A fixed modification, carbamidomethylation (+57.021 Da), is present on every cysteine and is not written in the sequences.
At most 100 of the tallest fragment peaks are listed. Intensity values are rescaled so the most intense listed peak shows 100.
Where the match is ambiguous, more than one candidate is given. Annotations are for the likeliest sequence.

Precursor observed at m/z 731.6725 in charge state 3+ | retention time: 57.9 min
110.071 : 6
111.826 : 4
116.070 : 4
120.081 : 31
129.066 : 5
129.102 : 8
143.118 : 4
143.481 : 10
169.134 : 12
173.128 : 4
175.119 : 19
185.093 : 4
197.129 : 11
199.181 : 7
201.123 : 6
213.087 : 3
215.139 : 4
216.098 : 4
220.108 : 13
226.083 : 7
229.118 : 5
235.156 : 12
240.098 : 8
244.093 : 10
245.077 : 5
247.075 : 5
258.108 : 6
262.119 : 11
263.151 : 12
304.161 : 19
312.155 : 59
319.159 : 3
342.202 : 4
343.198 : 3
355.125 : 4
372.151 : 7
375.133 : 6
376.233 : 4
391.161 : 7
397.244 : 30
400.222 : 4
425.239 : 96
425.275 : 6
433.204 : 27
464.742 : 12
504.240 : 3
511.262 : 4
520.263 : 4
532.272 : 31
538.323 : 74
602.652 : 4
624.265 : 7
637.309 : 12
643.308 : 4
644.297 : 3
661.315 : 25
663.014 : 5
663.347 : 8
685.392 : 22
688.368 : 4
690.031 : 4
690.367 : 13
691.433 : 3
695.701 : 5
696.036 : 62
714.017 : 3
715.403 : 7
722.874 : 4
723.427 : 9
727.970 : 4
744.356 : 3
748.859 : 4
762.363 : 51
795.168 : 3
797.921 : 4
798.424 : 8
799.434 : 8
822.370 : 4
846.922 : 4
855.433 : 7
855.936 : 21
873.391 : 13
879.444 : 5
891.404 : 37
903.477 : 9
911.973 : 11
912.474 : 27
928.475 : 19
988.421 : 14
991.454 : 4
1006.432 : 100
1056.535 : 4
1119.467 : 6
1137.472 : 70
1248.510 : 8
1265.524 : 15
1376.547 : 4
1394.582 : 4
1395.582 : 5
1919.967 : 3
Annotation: immonium F (120.081); a2 (169.134); y1 (175.119); b2 (197.129); int DI-CO (201.123); int NE-CO (216.098); int NE-H2O (226.083); int DI (229.118); int EQ-H2O (240.098); int NE (244.093); int DE (245.077); int MD (247.075); int EQ (258.108); int FN (262.119); y2 (304.161); b3 (312.155); int DIL (342.202); int NEQ (372.151); int QMD (375.133); int FNE (391.161); a4 (397.244); b4 (425.239); y3 (433.204); y4 (532.272); b5 (538.323); y10-H2O 2+ (624.265); y5-H2O (643.308); y5 (661.315); b6 (685.392); y6-H2O (744.356); y6 (762.363); b7 (799.434); y7-H2O (873.391); y7 (891.404); b8 (928.475); y8-H2O (988.421); y8 (1006.432); b9 (1056.535); y9-H2O (1119.467); y9 (1137.472); y10-NH3 (1248.510); y10 (1265.524); y11 (1394.582); y11 13C (1395.582)
Likeliest peptide: (+26.02)-VADILFNEQMDETEVEER [strong, 90%]
Modified residues: an acetaldehyde adduct on the N-terminus
Calculated monoisotopic mass: 2191.9943 Da
Matched intensity: 69%
Backbone bonds with an ion: 16 of 17
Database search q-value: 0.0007
Species: Caenorhabditis elegans
Measured neutral mass: 2191.996 Da

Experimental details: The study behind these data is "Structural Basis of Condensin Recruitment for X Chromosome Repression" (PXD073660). The sample is from Caenorhabditis elegans. Recorded for this sample: treatment: BS3 cross-linking; dose: 0.5 mM BS3; extract: in-gel trypsin digest of cross-linked bands. Protease used: trypsin. MS instrument: Orbitrap Ascend.